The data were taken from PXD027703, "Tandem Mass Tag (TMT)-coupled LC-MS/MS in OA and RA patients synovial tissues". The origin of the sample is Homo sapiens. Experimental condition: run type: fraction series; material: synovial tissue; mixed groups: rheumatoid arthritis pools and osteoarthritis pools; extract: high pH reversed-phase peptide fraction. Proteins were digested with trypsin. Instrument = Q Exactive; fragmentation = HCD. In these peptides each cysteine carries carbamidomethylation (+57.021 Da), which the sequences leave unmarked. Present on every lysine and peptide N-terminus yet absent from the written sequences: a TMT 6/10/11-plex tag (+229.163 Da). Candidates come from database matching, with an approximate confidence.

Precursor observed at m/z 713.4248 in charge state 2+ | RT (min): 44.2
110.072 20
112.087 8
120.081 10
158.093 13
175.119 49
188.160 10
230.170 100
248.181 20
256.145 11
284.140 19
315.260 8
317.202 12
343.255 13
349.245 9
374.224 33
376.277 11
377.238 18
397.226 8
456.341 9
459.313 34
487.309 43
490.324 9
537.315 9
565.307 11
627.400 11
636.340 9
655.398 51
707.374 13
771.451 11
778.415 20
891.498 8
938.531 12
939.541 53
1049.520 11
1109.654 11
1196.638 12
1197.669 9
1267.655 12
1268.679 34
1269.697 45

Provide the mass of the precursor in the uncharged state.
First m/z − 1.00728, then × 2: 1424.835 Da.

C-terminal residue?
The residue is arginine (R).

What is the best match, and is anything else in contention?
SGLPAPWISLR, 0.99

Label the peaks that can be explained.
175.119,y1+
771.451,y6+
939.541,y8+
1109.654,y10+
317.202,b1+
374.224,b2+
487.309,b3+
655.398,b5+
938.531,b7+
158.093,y1-NH3+
459.313,a3+
627.400,a5+
397.226,PWI internal
112.087,immonium R-NH3
230.170,whole tag
Likely interfering peptide: FGMAAALAGTMR, 2+, precursor 713.38. Ions: b4+ 636.340, b5+ 707.374, b6+ 778.415, b7+ 891.498, y11+ 1049.520